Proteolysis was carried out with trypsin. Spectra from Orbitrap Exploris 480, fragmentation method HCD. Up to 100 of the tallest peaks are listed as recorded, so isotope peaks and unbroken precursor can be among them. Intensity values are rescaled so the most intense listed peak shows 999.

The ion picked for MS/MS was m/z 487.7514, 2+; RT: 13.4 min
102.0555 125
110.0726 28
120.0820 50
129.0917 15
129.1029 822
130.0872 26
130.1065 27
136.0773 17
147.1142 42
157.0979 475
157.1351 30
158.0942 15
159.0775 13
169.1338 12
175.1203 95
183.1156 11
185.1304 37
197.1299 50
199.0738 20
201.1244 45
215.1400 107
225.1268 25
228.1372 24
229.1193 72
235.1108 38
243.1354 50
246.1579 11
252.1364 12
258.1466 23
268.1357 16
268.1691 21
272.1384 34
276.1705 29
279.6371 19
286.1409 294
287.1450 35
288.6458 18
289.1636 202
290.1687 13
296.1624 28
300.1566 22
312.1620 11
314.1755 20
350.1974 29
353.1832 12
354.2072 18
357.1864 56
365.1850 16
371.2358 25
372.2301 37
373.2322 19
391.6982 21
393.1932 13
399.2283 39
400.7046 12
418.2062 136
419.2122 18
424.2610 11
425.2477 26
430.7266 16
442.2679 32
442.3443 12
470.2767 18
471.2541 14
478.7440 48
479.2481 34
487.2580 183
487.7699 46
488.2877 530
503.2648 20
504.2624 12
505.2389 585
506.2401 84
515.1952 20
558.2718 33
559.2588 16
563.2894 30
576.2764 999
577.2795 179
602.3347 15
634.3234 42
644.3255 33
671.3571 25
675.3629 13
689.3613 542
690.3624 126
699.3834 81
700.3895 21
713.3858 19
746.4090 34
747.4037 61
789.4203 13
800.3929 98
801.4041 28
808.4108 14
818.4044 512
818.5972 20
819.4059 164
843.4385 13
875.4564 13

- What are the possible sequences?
  GVELASEGGR
ID confidence: 99%

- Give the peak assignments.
  576.2764 = y6; 129.1029 = a2; 505.2389 = y5; 689.3613 = y7; 818.4044 = y8; 157.0979 = b2; 286.1409 = b3; 289.1636 = y3; 577.2795 = y6 13C; 819.4059 = y8 13C; 418.2062 = y4; 690.3624 = y7 13C; 102.0555 = Imm-E; 215.1400 = internal-EL-28; 175.1203 = y1; 506.2401 = y5 13C; 229.1193 = internal-VE; 243.1354 = internal-EL; 478.7440 = parent-18^2; 201.1244 = internal-VE-28; 399.2283 = b4; 185.1304 = internal-LA; 287.1450 = b3 13C; 272.1384 = y3-17; 479.2481 = parent-18^2 13C; 558.2718 = y6-18; 157.1351 = internal-LA-28; 296.1624 = internal-ELA-18; 130.1065 = a2 13C; 671.3571 = y7-18; 225.1268 = internal-EL-18; 258.1466 = a3; 314.1755 = internal-ELA; 279.6371 = y6-18^2; 419.2122 = y4 13C; 158.0942 = y1-17; 159.0775 = internal-AS; 290.1687 = y3 13C; 400.7046 = y8-18^2

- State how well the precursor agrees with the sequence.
  The m/z calculates to 487.7487, so the error is +5.5 ppm.

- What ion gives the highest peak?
  m/z 576.2764 is labelled y6, which refers to the last 6 residues (ASEGGR), charge 1+.

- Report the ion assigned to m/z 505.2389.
  At m/z 505.2389: y5, corresponding to the last 5 residues (SEGGR), charge 1+.